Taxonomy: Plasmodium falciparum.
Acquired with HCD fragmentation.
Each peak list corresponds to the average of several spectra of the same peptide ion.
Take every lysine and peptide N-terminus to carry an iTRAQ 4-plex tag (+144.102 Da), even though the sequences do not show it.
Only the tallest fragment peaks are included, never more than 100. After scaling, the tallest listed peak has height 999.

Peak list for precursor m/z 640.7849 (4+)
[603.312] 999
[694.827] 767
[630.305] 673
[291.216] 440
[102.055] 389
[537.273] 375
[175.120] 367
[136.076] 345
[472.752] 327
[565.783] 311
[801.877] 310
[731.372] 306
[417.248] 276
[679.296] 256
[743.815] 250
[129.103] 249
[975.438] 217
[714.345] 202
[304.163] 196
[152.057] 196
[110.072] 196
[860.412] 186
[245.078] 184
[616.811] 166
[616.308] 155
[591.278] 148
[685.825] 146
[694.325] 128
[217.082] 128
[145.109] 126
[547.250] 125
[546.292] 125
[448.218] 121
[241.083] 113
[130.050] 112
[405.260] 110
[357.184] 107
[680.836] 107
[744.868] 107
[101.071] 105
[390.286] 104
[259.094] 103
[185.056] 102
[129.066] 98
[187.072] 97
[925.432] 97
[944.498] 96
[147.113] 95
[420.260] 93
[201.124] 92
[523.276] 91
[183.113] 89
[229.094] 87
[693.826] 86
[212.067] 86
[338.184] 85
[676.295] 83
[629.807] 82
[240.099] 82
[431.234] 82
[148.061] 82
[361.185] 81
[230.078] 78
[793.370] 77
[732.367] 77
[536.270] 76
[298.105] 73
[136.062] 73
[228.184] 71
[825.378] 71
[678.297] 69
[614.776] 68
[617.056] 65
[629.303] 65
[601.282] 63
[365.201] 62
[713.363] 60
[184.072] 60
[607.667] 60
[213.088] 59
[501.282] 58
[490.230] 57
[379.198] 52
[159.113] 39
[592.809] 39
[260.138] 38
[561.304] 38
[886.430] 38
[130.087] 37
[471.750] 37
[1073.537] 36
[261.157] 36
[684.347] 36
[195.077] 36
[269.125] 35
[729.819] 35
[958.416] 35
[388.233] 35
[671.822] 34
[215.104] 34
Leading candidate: EKGEET(ph)EGEEVDEQGEIER
Conf.: 0.99
Modified residues: phosphorylation on T6
Formula: C95[13C]6H163N26[15N]2O47P
Theoretical neutral mass: 2559.1105 Da
Matched intensity: 56%
Stretches of unproven order: E1-E5, T6-G8
Annotated peaks:
101.071	Imm-Q
102.055	Imm-E
145.109	cleaved tag
175.120	y1
187.072	GE internal
215.104	VD internal
217.082	DE-CO internal
241.083	EE-H2O internal
245.078	DE internal
259.094	EE internal
304.163	y2
357.184	y6-H2O²⁺
417.248	y3
431.234	b5²⁺
472.752	b6-H3PO4²⁺
537.273	b7-H3PO4²⁺
546.292	y4
565.783	b8-H3PO4²⁺
603.312	y5
614.776	b8²⁺
630.305	b9-H3PO4²⁺
679.296	b9²⁺
694.827	b10-H3PO4²⁺
713.363	y6-H2O
714.345	y6-NH3
731.372	y6
732.367	y6 isotope
743.815	b10²⁺
801.877	b12-H3PO4²⁺
860.412	y7
944.498	b6-H3PO4
958.416	y8-NH3
975.438	y8
1073.537	b7-H3PO4